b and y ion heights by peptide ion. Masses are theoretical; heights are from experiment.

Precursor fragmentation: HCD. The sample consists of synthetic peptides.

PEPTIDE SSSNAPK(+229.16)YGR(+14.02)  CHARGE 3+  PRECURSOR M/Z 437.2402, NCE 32
175.071 : 100 <b2>
189.135 : 130 <y1>
246.156 : 50 <y2>
383.742 : 60 <y4++>
409.219 : 60 <y3>
432.269 : 999 <y5++>
447.183 : 20 <b5>
467.787 : 290 <y6++>
524.809 : 280 <y7++>
568.325 : 539 <y8++>
611.841 : 80 <y9++>
863.530 : 30 <y5>

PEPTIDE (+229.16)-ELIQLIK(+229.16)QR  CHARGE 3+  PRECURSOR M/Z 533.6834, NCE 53
175.119 : 400 <y1>
303.178 : 90 <y2>
330.721 : 10 <y3++>
359.213 : 999 <b1>
387.263 : 40 <y4++>
472.297 : 939 <b2>
564.377 : 10 <y7++>
585.381 : 450 <b3>
660.435 : 40 <y3>
713.440 : 310 <b4>
773.519 : 30 <y4>
826.524 : 80 <b5>
886.604 : 30 <y5>
939.608 : 10 <b6>
1014.662 : 30 <y6>
1127.746 : 10 <y7>

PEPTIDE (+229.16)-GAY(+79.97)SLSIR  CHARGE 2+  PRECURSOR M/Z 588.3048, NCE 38
175.119 : 999 <y1>
287.192 : 120 <b1>
288.203 : 230 <y2>
358.229 : 110 <b2>
375.235 : 190 <y3>
445.213 : 40 <y7++>
488.319 : 40 <y4>
575.351 : 50 <y5>
601.258 : 110 <b3>
688.290 : 270 <b4>
801.375 : 210 <b5>
818.381 : 40 <y6>
888.407 : 150 <b6>
889.418 : 90 <y7>

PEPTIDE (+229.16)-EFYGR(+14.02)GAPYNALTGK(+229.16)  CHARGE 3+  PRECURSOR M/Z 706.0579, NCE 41
359.213 : 400 <b1>
376.276 : 290 <y1>
433.297 : 679 <y2>
448.745 : 60 <b5++>
506.281 : 250 <b2>
512.774 : 80 <b7++>
534.345 : 999 <y3>
561.301 : 40 <b8++>
642.832 : 70 <b9++>
647.429 : 360 <y4>
669.345 : 220 <b3>
699.854 : 460 <b10++>
718.466 : 250 <y5>
724.415 : 60 <y12++>
726.366 : 210 <b4>
735.372 : 280 <b11++>
791.914 : 140 <b12++>
832.509 : 170 <y6>
842.438 : 40 <b13++>
879.480 : 150 <y14++>
1024.541 : 80 <b7>
1092.625 : 130 <y8>

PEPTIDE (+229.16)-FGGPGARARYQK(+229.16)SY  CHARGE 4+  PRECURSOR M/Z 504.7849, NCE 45
182.081 : 130 <y1>
269.113 : 70 <y2>
367.216 : 40 <b9+++>
377.239 : 200 <b1>
434.260 : 330 <b2>
436.751 : 60 <b7++>
472.269 : 20 <b8++>
491.282 : 999 <b3>
509.286 : 20 <y11+++>
537.301 : 50 <y6++>
547.300 : 50 <y13+++>
550.320 : 30 <b9++>
572.819 : 80 <y7++>
588.334 : 20 <b4>
626.371 : 100 <y3>
631.851 : 100 <b10++>
645.356 : 130 <b5>
695.881 : 120 <b11++>
716.393 : 50 <b6>
754.430 : 50 <y4>
820.447 : 60 <y13++>
917.493 : 50 <y5>

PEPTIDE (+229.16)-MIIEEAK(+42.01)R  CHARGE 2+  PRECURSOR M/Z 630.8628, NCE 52
175.119 : 749 <y1>
345.224 : 70 <y2>
361.211 : 999 <b1>
416.262 : 170 <y3>
474.295 : 589 <b2>
545.304 : 60 <y4>
587.379 : 250 <b3>
674.347 : 30 <y5>
716.421 : 160 <b4>
787.431 : 30 <y6>
845.464 : 50 <b5>

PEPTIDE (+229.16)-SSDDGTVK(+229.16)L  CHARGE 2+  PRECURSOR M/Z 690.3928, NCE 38
317.202 : 350 <b1>
404.234 : 130 <b2>
489.360 : 569 <y2>
519.261 : 809 <b3>
588.428 : 200 <y3>
624.845 : 719 <b8++>
689.476 : 80 <y4>
746.497 : 999 <y5>
792.357 : 340 <b6>
861.524 : 460 <y6>
891.426 : 330 <b7>
976.551 : 80 <y7>
1063.583 : 190 <y8>

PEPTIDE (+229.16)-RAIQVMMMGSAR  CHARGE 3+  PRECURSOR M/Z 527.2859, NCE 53
175.119 : 999 <y1>
193.639 : 420 <b1++>
229.158 : 140 <b2++>
246.156 : 70 <y2>
285.700 : 110 <b3++>
349.729 : 539 <b4++>
386.271 : 200 <b1>
390.210 : 190 <y4>
399.263 : 180 <b5++>
457.308 : 150 <b2>
464.784 : 110 <b6++>
521.250 : 150 <y5>
570.393 : 210 <b3>
624.335 : 40 <b9++>
652.291 : 60 <y6>
698.451 : 190 <b4>
783.331 : 60 <y7>
797.519 : 50 <b5>

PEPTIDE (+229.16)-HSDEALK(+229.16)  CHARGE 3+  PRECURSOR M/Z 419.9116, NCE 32
184.118 : 80 <b1++>
227.634 : 70 <b2++>
245.184 : 50 <y2++>
285.148 : 629 <b3++>
349.669 : 500 <b4++>
367.229 : 170 <b1>
376.276 : 999 <y1>
385.188 : 190 <b5++>
454.261 : 60 <b2>
489.360 : 619 <y2>
560.397 : 230 <y3>
569.288 : 230 <b3>
689.440 : 60 <y4>
698.331 : 230 <b4>
769.368 : 180 <b5>

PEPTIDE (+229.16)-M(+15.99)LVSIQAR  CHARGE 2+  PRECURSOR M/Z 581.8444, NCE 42
175.119 : 999 <y1>
246.156 : 120 <y2>
374.215 : 90 <y3>
377.206 : 110 <b1>
487.299 : 160 <y4>
490.290 : 90 <b2>
574.331 : 460 <y5>
589.358 : 80 <b3>
673.399 : 310 <y6>
676.390 : 150 <b4>
786.483 : 390 <y7>

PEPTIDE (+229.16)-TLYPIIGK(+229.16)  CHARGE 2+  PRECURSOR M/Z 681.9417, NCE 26
331.218 : 190 <b1>
376.276 : 60 <y1>
378.763 : 20 <y5++>
433.297 : 220 <y2>
444.302 : 360 <b2>
460.294 : 20 <y6++>
546.381 : 110 <y3>
607.365 : 909 <b3>
659.465 : 40 <y4>
704.418 : 20 <b4>
756.518 : 999 <y5>
817.502 : 80 <b5>
919.581 : 230 <y6>
930.586 : 100 <b6>
987.608 : 20 <b7>
1032.666 : 100 <y7>

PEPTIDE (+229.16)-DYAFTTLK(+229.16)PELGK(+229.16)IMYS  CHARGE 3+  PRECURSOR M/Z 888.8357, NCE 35
345.197 : 348 <b1>
508.260 : 151 <b2>
579.298 : 212 <b3>
633.852 : 61 <y9++>
699.905 : 999 <b8++>
726.366 : 166 <b4>
812.481 : 151 <y10++>
812.953 : 197 <b10++>
827.414 : 106 <b5>
869.023 : 61 <y11++>
869.495 : 151 <b11++>
927.517 : 136 <y6>
970.071 : 61 <y13++>
1040.601 : 166 <y7>
1043.605 : 106 <y14++>
1160.655 : 106 <y16++>
1169.644 : 61 <y8>
1266.697 : 515 <y9>
1398.803 : 61 <b8>